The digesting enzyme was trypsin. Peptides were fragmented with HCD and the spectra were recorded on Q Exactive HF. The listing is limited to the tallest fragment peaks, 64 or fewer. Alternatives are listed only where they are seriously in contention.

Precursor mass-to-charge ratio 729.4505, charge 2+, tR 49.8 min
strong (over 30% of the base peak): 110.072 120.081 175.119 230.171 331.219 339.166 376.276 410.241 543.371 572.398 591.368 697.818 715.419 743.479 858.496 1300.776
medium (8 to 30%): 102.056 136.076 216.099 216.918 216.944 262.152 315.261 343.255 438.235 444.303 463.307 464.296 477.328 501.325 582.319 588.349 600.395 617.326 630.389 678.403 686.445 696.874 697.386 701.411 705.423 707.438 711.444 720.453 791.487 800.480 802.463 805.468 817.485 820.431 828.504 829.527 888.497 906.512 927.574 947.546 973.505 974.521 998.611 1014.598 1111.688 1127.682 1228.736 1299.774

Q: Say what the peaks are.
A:
175.119  y1
630.389  y6
743.479  y7
1014.598  y10
1127.682  y11
331.219  b1
444.303  b2
501.325  b3
600.395  b4
715.419  b5
828.504  b6
927.574  b7
998.611  b8
1111.688  b9
572.398  a4
230.171  tag ion

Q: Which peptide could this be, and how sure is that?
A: (tmt)-TLGVDLVALATR 99%

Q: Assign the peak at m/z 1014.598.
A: m/z: 1014.598 | Ion: y10 | Description: the last 10 residues (GVDLVALATR), charge 1+

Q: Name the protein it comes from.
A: Multifunctional protein CAD (Cad, A0A8I5ZMM2), residues 1308 to 1319.